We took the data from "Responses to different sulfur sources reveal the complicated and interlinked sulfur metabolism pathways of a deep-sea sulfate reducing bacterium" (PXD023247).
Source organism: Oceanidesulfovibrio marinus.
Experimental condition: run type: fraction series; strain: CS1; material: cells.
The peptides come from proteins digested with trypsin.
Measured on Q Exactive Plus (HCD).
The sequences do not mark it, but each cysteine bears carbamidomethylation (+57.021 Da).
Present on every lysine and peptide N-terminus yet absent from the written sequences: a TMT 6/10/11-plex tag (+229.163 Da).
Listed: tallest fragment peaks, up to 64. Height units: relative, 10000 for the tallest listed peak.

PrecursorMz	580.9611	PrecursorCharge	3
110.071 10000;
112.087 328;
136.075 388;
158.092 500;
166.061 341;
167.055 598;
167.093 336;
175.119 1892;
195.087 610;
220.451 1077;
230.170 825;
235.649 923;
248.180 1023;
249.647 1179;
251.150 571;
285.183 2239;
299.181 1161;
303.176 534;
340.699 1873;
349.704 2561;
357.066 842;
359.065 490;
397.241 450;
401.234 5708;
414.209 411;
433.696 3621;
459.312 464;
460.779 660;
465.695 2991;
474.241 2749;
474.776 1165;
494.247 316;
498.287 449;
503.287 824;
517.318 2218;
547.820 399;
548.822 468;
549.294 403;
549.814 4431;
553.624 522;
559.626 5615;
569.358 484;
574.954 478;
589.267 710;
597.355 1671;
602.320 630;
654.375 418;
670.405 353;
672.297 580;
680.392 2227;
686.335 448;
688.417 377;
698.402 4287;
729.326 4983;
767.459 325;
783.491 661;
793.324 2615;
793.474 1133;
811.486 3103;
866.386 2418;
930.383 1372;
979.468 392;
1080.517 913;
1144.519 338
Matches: {"GNPVTIHGM(ox)DNGQR": "99%"}
Formula: C68[13C]4H118N23[15N]O24S
Calculated monoisotopic mass: 1739.8576 Da
Precursor neutral mass: 1739.861 Da
Order not fixed by the main ion series: G1-N2, N11-G12
Peak annotations:
ion	m/z
immonium H	110.071
immonium R-NH3	112.087
y1-NH3	158.092
internal-HG-CO	167.093
y1	175.119
internal-HG	195.087
tag ion	230.170
internal-IH	251.150
y2	303.176
b2	401.234
y8-CH4SO++	433.696
y8++	465.695
y4	474.241
b7++	474.776
b3	498.287
b8++	503.287
precursor-CH4SO+++	559.626
a4	569.358
precursor-H2O+++	574.954
y5	589.267
b4	597.355
a5	670.405
b5-H2O	680.392
b5	698.402
y7-CH4SO	729.326
a6	783.491
y7	793.324
b6-H2O	793.474
b6	811.486
y8-CH4SO	866.386
y8	930.383
y9-CH4SO	979.468
y10-CH4SO	1080.517
y10	1144.519